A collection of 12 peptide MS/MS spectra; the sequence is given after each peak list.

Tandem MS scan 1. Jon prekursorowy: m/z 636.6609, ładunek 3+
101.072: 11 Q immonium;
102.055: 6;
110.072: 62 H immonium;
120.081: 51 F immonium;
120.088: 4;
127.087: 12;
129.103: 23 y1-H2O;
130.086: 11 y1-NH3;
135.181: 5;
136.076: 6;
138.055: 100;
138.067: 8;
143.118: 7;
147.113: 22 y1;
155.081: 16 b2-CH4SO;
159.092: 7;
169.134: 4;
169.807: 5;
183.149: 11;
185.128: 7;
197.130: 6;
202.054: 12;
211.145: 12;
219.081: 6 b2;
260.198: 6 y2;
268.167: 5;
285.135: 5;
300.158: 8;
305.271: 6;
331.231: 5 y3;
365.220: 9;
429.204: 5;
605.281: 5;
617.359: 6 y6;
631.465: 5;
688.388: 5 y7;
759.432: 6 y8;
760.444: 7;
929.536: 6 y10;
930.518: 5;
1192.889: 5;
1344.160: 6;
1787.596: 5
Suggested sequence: AM[Oxidation]DTFIHFGIAAGTQALK [high]
Molecular formula: C86H134N22O25S
Calculated mass: 1906.9611 Da
Precursor error: -0.1 ppm
Measured neutral mass: 1906.961 Da

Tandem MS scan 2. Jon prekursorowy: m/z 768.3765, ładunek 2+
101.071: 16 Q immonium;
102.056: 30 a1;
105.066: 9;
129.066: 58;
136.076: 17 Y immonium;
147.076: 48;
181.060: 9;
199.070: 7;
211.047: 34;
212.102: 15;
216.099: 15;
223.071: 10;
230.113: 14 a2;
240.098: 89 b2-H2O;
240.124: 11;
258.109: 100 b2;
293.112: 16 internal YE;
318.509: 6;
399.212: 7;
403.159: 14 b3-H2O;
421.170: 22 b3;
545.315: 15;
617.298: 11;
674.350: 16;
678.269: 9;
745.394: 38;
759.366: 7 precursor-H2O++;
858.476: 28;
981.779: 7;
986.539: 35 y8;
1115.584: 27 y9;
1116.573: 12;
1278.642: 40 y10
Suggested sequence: EQYERLVDAQER [high]
Molecular formula: C64H102N20O24
Calculated mass: 1534.7376 Da
Precursor error: +0.6 ppm
Measured neutral mass: 1534.738 Da

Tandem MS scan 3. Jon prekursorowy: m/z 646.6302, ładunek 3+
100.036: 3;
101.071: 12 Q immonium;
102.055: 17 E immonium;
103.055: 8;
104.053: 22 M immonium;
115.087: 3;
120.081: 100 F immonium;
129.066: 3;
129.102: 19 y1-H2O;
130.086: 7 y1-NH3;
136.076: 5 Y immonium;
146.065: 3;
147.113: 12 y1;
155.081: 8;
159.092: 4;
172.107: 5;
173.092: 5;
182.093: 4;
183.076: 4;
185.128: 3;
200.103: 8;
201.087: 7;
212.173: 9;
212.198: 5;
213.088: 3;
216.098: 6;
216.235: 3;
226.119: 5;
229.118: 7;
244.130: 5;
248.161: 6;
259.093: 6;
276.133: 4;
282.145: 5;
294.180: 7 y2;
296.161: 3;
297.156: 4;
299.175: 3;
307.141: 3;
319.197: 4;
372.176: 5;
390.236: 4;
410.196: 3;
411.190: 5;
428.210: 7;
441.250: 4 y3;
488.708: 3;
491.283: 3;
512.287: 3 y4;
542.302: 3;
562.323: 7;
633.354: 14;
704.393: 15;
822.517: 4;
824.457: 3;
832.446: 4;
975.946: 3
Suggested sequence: MSDKDYMNEAQLAFFK [high]
Molecular formula: C86H128N20O27S2
Calculated mass: 1936.8699 Da
Precursor error: -0.6 ppm
Measured neutral mass: 1936.869 Da

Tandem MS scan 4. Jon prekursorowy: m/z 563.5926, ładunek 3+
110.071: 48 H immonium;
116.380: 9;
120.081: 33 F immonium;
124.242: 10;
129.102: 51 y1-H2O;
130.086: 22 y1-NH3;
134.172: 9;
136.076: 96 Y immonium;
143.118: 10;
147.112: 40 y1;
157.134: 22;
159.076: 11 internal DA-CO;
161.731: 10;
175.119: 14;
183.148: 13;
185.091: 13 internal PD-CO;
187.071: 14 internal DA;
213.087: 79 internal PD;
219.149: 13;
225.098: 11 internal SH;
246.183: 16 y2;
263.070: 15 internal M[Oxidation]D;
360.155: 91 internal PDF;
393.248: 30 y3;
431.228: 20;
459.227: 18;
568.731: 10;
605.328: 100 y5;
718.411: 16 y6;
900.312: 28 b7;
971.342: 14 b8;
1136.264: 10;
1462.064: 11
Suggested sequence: YSHSYM[Oxidation]DALPDFVK [high]
Molecular formula: C77H109N17O24S
Calculated mass: 1687.7552 Da
Precursor error: +0.5 ppm
Measured neutral mass: 1687.756 Da

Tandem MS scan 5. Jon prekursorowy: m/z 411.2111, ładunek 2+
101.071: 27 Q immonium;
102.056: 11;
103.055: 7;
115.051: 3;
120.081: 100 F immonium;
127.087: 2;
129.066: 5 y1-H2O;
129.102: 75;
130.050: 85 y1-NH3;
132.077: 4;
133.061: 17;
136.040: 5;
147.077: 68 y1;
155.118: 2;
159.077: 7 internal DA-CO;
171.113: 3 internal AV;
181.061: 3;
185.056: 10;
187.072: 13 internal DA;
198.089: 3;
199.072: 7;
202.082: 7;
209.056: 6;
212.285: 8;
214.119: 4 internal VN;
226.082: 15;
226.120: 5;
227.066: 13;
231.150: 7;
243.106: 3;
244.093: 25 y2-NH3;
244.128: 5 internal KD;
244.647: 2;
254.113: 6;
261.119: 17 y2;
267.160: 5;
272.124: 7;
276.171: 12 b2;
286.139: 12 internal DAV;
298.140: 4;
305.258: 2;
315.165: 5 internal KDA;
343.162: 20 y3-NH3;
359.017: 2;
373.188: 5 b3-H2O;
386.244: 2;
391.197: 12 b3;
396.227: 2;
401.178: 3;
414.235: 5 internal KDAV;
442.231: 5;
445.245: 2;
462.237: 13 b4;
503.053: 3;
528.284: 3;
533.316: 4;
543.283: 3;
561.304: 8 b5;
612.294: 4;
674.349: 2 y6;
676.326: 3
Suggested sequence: FKDAVNQ [very high]
Molecular formula: C36H56N10O12
Calculated mass: 820.4079 Da
Precursor error: -0.3 ppm
Measured neutral mass: 820.408 Da

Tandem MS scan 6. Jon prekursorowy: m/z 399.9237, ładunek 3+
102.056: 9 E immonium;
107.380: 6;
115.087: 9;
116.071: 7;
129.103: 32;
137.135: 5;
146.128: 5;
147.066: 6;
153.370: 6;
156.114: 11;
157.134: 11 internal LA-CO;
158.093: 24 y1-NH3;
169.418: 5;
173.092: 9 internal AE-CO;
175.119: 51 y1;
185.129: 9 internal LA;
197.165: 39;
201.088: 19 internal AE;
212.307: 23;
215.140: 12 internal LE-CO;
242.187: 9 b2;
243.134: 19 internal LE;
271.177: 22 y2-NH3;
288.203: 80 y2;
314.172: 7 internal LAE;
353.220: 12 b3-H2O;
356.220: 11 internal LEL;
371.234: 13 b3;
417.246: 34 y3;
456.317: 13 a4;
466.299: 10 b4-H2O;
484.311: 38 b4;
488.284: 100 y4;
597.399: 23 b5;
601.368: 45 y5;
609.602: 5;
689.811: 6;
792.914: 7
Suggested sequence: KLELLLAELR [very high]
Molecular formula: C55H100N14O15
Calculated mass: 1196.7493 Da
Precursor error: +0.0 ppm
Measured neutral mass: 1196.749 Da

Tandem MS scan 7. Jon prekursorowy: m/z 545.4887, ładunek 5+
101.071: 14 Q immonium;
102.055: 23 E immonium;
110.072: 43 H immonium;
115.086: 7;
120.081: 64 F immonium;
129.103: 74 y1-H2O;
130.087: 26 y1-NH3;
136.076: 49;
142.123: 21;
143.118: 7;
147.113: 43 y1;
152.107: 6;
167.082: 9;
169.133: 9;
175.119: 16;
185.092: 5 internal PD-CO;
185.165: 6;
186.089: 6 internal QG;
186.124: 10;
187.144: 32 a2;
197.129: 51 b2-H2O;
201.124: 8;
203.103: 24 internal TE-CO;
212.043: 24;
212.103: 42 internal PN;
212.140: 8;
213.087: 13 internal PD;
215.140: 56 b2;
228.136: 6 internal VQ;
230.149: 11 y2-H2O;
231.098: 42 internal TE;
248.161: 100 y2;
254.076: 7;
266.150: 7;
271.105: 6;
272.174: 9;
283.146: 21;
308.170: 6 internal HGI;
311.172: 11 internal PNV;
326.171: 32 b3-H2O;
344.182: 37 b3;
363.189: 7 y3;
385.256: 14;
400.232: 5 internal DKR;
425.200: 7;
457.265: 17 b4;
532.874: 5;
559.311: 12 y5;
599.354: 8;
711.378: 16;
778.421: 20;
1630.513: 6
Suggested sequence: ITELPNVQGFHGIFPDKRDPVDTK [high]
Molecular formula: C123H191N33O37
Calculated mass: 2722.4079 Da
Precursor error: -0.3 ppm
Measured neutral mass: 2722.407 Da

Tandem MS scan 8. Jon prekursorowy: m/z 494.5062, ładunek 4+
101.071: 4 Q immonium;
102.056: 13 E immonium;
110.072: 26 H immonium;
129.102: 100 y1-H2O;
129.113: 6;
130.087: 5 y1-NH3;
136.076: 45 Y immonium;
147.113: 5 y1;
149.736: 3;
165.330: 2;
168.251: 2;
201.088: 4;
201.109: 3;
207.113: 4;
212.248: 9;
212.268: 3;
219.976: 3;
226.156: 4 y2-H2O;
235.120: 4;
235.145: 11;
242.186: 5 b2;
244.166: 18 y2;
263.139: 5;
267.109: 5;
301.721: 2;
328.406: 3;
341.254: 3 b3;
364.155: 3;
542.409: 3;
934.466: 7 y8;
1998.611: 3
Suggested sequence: LKVYAEAEHPHEAQQPK [high]
Molecular formula: C88H135N25O27
Calculated mass: 1973.9959 Da
Precursor error: -0.1 ppm
Measured neutral mass: 1973.996 Da

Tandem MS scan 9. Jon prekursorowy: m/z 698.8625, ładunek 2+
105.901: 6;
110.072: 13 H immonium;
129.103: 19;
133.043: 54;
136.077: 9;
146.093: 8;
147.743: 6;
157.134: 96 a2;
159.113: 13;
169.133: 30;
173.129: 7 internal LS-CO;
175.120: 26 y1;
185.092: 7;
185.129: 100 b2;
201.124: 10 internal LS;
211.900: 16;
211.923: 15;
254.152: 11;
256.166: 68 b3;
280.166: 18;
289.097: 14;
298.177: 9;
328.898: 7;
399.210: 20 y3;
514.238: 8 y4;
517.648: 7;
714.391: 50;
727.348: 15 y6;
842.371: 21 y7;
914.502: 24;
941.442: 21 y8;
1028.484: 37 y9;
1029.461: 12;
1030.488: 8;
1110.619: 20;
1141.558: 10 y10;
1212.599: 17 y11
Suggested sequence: AIALSVDNVDSHR [very high]
Molecular formula: C58H97N19O21
Calculated mass: 1395.7106 Da
Precursor error: -0.1 ppm
Measured neutral mass: 1395.710 Da

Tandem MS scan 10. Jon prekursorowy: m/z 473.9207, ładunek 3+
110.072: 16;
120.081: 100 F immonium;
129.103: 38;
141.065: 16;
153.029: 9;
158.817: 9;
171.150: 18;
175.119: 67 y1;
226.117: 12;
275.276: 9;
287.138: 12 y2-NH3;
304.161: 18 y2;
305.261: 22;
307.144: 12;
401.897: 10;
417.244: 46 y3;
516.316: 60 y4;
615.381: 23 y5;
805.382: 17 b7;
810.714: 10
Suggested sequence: ADDKFEVVVLER [high]
Molecular formula: C63H102N16O21
Calculated mass: 1418.7405 Da
Precursor error: -0.2 ppm
Measured neutral mass: 1418.740 Da

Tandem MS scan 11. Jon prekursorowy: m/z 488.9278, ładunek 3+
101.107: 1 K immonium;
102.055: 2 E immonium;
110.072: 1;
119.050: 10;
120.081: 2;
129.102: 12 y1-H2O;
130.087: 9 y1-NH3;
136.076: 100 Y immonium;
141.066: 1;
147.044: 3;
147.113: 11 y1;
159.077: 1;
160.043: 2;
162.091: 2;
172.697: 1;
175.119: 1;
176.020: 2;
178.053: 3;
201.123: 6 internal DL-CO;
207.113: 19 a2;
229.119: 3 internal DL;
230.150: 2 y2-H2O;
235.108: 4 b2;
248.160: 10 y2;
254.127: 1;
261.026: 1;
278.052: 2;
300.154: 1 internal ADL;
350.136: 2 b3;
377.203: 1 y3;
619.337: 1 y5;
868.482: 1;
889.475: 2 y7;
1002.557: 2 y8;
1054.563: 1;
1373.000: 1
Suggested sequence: YADLINRIEETK [very high]
Molecular formula: C64H105N17O22
Calculated mass: 1463.7620 Da
Precursor error: -0.3 ppm
Measured neutral mass: 1463.762 Da

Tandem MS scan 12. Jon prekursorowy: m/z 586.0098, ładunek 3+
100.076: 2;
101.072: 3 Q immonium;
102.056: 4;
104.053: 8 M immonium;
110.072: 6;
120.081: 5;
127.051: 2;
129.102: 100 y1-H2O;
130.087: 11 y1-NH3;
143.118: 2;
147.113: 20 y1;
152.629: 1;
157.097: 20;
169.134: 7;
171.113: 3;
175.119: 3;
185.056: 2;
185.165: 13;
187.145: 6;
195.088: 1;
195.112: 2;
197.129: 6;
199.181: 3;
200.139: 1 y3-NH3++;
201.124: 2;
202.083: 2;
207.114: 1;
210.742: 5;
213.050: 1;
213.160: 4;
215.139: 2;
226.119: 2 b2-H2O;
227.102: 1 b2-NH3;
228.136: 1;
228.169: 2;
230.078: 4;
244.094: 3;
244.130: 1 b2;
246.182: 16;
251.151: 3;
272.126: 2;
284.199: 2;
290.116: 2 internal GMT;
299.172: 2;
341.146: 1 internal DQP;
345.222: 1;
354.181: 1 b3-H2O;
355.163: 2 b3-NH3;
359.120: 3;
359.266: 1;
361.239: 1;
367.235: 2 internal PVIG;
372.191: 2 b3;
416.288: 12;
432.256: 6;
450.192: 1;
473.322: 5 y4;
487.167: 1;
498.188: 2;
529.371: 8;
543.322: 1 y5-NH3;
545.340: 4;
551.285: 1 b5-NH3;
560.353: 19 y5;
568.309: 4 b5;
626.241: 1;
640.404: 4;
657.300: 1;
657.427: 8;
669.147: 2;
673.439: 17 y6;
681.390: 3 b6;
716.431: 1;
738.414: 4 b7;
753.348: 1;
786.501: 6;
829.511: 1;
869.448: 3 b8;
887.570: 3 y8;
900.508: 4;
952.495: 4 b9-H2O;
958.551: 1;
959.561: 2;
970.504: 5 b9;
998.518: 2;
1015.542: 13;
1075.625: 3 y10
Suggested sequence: KDQPVIGMTILSGLRK [very high]
Molecular formula: C77H138N22O22S
Calculated mass: 1755.0077 Da
Precursor error: -0.1 ppm
Measured neutral mass: 1755.008 Da

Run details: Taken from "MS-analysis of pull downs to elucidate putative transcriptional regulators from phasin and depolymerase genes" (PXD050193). The sample comes from Cupriavidus necator H16. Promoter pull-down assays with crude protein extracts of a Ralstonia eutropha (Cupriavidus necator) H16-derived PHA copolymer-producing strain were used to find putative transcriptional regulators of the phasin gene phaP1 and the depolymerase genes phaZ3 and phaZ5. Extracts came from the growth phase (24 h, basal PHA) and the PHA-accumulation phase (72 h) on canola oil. Cleavage enzyme: trypsin. The mass spectrometer was Q Exactive HF. Note that fragments of known charge are reported as if singly charged.